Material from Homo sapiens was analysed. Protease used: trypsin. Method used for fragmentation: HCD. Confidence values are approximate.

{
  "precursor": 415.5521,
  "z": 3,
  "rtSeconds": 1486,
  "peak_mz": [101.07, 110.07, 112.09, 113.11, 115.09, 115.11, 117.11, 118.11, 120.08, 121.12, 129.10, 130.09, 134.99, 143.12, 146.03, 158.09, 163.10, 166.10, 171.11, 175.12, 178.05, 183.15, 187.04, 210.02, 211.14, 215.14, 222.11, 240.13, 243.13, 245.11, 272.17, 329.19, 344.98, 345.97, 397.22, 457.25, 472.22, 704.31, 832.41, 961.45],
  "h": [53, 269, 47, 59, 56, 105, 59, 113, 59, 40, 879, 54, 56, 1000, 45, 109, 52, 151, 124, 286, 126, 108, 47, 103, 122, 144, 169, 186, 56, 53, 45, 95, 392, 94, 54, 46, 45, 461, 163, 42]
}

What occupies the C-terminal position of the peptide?
Arginine, R.

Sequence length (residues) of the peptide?
Residues: 11.

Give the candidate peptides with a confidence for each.
GIIEKSC(cam)QGPR
How sure: 99%

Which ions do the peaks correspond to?
  101.07 imm Q
  112.09 imm R-NH3
  143.12 a2
  158.09 y1-NH3
  171.11 b2
  175.12 y1
  272.17 y2
  329.19 y3
  457.25 y4
  472.22 y8-H2O(2+)
  704.31 y6
  832.41 y7
  961.45 y8